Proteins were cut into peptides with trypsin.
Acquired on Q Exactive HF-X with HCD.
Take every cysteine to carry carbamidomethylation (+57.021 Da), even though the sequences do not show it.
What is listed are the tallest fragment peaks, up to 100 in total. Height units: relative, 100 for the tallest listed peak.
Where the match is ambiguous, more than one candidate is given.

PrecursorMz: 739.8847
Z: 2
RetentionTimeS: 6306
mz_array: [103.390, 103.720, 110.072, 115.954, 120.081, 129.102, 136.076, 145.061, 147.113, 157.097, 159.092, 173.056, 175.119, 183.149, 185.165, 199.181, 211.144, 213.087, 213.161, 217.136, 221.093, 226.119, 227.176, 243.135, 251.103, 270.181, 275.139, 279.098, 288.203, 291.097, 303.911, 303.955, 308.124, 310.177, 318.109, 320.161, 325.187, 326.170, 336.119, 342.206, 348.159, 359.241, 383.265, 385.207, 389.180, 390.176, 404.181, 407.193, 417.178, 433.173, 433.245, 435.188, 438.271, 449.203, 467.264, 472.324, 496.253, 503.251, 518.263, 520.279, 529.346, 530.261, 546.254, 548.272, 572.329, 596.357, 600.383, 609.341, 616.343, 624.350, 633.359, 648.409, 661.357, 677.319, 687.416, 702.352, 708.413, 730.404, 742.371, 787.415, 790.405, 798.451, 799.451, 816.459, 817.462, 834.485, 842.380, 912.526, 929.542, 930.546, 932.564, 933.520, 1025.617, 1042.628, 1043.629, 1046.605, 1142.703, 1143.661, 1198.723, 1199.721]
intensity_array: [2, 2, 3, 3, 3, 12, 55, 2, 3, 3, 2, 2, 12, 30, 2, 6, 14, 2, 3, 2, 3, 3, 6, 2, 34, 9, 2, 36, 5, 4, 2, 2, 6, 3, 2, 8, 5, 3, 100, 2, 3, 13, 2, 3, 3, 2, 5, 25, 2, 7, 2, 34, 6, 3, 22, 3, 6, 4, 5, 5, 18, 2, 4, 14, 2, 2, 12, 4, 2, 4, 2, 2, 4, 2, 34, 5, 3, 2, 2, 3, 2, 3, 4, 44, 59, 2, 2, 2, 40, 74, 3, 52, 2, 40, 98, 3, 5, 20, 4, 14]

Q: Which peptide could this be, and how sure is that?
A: N[Deamidated]GYPIPQVLWYK (very high, 98%)

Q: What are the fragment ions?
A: 129.102 is y1-18 | 136.076 is imm. Y | 145.061 is a2 | 147.113 is y1 | 159.092 is imm. W | 173.056 is b2 | 308.124 is a3 | 310.177 is y2 | 318.109 is b3-18 | 325.187 is internal PQV | 336.119 is b3 | 433.173 is b4 | 438.271 is internal IPQV | 467.264 is y7^2 | 496.253 is y3 | 518.263 is a5 | 546.254 is b5 | 572.329 is y9^2 | 609.341 is y4 | 624.350 is internal PQVLW | 648.409 is internal PIPQVL | 708.413 is y5 | 787.415 is internal PQVLWY | 933.520 is y7 | 1046.605 is y8 | 1143.661 is y9

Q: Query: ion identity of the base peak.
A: You are looking at b3 at m/z 336.119, which corresponds to the first 3 residues (NGY), charge 1+.

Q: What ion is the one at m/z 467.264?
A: You are looking at y7^2 at m/z 467.264, which corresponds to the last 7 residues (PQVLWYK), charge 2+.

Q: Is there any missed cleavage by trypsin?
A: None were missed.